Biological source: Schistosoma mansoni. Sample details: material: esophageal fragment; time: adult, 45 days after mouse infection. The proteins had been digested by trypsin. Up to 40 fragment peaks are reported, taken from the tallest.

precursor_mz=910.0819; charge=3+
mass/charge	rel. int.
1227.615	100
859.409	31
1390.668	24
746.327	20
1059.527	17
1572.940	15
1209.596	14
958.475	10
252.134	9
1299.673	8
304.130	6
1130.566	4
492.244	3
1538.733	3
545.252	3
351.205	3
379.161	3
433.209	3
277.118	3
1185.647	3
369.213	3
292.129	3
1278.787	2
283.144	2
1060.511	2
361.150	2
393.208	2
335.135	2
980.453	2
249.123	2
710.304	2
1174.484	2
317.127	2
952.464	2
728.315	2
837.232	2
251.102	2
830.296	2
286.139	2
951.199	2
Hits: {"SSFGLDYSNGYFYPATVLSNC[Carbamidomethyl]HTK": "90%"}
PTMs: carbamidomethylation on C21; Chemical formula: C123H174N30O39S; Theoretical neutral mass: 2727.2275 Da; Matched intensity: 78%; Backbone bonds with an ion: 10 of 23; From protein: Putative succinate semialdehyde dehydrogenase (A0A3Q0KRE5); Location: 410-433
Fragment annotation:
1227.615  y11
859.409  y7
1390.668  y12
746.327  y6
1059.527  y9
1209.596  y11-H2O
958.475  y8
304.130  b3-H2O
1130.566  y10
492.244  b5
545.252  y4
379.161  b4
433.209  int(FGLD)
369.213  int(PATV)
292.129  int(SFG)
361.150  b4-H2O
335.135  int(NGY)
728.315  y6-H2O
251.102  int(YS)
286.139  int(GLD)